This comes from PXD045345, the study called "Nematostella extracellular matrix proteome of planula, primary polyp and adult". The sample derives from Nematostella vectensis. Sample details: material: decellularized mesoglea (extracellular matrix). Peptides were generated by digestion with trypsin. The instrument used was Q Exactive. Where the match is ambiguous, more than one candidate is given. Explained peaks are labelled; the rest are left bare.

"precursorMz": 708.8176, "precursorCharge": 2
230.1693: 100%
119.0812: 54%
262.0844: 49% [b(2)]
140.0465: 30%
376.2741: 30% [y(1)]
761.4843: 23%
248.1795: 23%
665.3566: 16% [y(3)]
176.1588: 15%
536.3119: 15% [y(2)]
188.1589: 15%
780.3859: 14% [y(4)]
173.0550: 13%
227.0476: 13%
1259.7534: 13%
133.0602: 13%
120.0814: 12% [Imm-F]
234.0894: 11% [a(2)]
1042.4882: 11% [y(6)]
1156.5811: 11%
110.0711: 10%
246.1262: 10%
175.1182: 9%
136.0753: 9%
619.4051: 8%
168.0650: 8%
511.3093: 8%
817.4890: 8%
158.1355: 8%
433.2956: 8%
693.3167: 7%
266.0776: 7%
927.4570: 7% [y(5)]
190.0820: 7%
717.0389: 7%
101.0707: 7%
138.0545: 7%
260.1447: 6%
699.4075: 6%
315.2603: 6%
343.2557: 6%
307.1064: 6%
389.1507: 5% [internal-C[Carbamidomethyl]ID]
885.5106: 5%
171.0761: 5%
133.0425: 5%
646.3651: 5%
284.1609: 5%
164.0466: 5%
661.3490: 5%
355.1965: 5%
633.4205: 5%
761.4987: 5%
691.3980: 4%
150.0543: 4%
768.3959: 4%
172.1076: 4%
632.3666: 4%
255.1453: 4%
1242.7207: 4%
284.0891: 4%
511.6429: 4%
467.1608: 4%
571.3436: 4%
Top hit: TC[Carbamidomethyl]IDFDEC[Carbamidomethyl]K[TMT6plex] - 0.99
PTMs: carbamidomethylation on C2, carbamidomethylation on C8 and a TMT 6/10/11-plex tag on K9 | Calculated mass: 1415.6264 Da | Explained intensity: 23% | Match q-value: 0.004 | Protein's organism: Nematostella vectensis | Observed mass: 1415.621 Da | Stretches of unproven order: T1-C2